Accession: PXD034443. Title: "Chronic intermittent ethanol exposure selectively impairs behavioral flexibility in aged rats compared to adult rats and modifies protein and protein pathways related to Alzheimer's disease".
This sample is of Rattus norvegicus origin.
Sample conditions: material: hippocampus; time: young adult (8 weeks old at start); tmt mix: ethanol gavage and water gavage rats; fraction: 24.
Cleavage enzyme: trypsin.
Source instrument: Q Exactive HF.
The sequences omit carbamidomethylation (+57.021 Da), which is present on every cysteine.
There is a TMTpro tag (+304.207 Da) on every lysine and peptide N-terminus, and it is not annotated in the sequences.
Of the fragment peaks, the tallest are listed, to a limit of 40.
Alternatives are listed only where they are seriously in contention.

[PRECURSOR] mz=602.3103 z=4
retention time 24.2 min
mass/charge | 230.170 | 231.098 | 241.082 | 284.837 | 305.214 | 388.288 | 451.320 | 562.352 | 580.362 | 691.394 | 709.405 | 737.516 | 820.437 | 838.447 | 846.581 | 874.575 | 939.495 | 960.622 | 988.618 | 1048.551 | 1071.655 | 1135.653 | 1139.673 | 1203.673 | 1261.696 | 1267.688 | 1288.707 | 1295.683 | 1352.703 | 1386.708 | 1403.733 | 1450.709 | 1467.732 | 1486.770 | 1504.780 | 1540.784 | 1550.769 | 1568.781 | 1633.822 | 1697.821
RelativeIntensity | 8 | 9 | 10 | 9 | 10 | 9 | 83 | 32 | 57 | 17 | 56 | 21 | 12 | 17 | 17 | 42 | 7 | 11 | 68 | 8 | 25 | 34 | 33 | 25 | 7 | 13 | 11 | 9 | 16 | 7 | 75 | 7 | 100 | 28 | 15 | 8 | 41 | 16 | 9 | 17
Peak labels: 1467.732 -> b7; 451.320 -> y1; 1403.733 -> b7-CH4SO; 988.618 -> b3; 580.362 -> y2; 709.405 -> y3; 874.575 -> b2; 1550.769 -> b8-H2O; 1135.653 -> b4; 562.352 -> y2-H2O; 1071.655 -> b4-CH4SO; 737.516 -> b1; 691.394 -> y3-H2O; 1697.821 -> b9; 846.581 -> a2; 838.447 -> y4; 1568.781 -> b8; 1352.703 -> b6; 1504.780 -> b8-CH4SO; 1267.688 -> a5; 820.437 -> y4-H2O; 960.622 -> a3; 1288.707 -> b6-CH4SO; 305.214 -> tag ion; 1633.822 -> b9-CH4SO; 1295.683 -> b5; 231.098 -> TE internal; 1540.784 -> a8; 939.495 -> y5; 1450.709 -> b7-NH3
Interpretation: KHNM[Oxidation]CGDTEEEK
Probability: 99%
Molecular formula: C81[13C]21H167N21[15N]6O34S2
Calculated monoisotopic mass: 2405.2137 Da
Precursor error: -0.7 ppm
Explained intensity: 85%
Bond coverage: 11 of 11
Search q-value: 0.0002
Organism: Rattus norvegicus
Neutral mass: 2405.212 Da
Order not fixed by the main ion series: none